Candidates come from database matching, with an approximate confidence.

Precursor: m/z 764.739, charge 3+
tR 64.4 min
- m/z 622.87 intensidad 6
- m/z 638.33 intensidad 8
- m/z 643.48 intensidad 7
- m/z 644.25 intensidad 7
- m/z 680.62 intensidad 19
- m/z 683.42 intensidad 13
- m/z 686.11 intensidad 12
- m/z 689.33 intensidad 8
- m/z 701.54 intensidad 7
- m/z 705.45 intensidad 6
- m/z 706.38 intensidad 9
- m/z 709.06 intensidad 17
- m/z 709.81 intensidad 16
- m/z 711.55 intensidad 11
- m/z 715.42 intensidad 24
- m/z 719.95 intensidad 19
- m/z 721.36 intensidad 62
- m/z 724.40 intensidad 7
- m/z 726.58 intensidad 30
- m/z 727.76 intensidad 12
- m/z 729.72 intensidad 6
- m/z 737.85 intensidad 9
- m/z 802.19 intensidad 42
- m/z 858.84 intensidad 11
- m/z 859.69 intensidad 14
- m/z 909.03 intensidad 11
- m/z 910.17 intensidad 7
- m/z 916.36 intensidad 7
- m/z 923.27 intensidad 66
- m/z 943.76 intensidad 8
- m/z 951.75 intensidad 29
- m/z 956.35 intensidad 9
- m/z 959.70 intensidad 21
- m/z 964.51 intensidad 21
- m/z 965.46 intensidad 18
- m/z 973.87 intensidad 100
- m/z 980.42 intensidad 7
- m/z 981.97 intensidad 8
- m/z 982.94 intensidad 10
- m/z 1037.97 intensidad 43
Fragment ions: y19^3 (726.58), b13^2 (737.85), b14^2 +Q (802.19), b15^2 +N (858.84), b16^2 +Q (923.27), b17^2 +T (973.87), b18^2 +K (1037.97), b17-H2O^2 (964.51), b19^3 or a6 (721.36)
Candidate sequences:
* DSNLRYVAQRTGLQNQTKSL [0.90]
Modified residues: none
Source protein: Signal recognition particle subunit srp68 (srp68, O74436)
Residues: 227-246
Taxon: Schizosaccharomyces pombe
Residues the ladder does not order: S2-L13, S19-L20

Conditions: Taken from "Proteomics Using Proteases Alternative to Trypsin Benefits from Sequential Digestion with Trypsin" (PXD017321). Taxon: Schizosaccharomyces pombe OY26. Sample details: strain: oy26; material: whole cell lysate; extract: in-gel digest with AspN. The sample was digested using Asp-N. MS instrument: LTQ Orbitrap Elite | fragmentation: CID. The fragment scans are low resolution (about ±0.5 m/z).